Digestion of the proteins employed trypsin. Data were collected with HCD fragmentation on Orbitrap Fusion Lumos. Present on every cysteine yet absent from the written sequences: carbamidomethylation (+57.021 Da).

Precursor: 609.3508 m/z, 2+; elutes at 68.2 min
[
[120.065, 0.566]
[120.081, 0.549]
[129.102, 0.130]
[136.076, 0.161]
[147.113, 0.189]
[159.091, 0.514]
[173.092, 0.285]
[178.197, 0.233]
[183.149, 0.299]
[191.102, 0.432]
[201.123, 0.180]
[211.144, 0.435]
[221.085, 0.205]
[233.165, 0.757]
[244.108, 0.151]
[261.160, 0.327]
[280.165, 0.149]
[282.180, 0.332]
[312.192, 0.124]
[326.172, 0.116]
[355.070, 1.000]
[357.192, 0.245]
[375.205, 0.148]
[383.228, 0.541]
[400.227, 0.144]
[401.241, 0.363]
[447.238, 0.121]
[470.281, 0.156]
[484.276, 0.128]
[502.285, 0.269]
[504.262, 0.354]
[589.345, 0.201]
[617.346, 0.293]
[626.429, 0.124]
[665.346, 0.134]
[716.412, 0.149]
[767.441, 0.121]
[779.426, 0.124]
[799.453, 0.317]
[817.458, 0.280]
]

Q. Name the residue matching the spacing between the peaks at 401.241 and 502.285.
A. The peaks are 101.044 apart, matching threonine (T) with residue mass 101.048.

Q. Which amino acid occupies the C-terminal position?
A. Threonine, written T.

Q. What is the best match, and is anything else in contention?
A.
1. FLWGIVTPLAT (0.99)

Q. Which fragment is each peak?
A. 120.065 is y(1), 120.081 is imm F, 159.091 is imm W, 173.092 is y(2)-H2O, 183.149 is int. PL-CO, 191.102 is y(2), 201.123 is int. VT, 211.144 is int. PL, 233.165 is a(2), 244.108 is int. WG, 261.160 is b(2), 282.180 is int. PLA, 312.192 is int. TPL, 357.192 is int. LWG, 383.228 is y(4)-H2O, 401.241 is y(4), 447.238 is b(3), 484.276 is y(5)-H2O, 502.285 is y(5), 504.262 is b(4), 589.345 is a(5), 617.346 is b(5), 716.412 is b(6), 799.453 is b(7)-H2O, 817.458 is b(7)

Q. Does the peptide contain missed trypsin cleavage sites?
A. Zero missed sites.